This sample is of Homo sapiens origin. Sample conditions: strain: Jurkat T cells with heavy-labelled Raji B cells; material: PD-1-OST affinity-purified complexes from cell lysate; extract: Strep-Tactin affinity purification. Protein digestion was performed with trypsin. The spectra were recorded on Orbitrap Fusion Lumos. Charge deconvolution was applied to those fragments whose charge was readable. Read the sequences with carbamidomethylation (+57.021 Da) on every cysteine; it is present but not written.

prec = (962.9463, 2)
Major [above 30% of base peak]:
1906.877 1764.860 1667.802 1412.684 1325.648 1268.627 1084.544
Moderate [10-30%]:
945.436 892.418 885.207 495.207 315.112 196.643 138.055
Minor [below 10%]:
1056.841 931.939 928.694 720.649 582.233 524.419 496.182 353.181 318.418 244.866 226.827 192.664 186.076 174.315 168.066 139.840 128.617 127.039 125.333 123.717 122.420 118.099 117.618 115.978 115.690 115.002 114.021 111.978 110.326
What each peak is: 315.112 b3, 353.181 internal PGPT, 495.207 b5-H2O, 582.233 b6-H2O, 1084.544 y10, 1268.627 y12, 1325.648 y13, 1412.684 y14, 1667.802 y17, 1764.860 y18
Rank 1: CPGPTSGPSPGTNLSGCIR(+10.01) - probable
PTMs: a heavy SILAC label on R19 | Molecular formula: C71[13C]6H127N21[15N]4O28S2 | Calculated mass: 1923.8807 Da | Intensity explained: 61% | Bonds covered: 7 of 18 | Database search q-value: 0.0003 | Taxon: Homo sapiens | Measured neutral mass: 1923.878 Da | Residues whose order the peaks leave open: P4-T5, P8-S9, P10-R19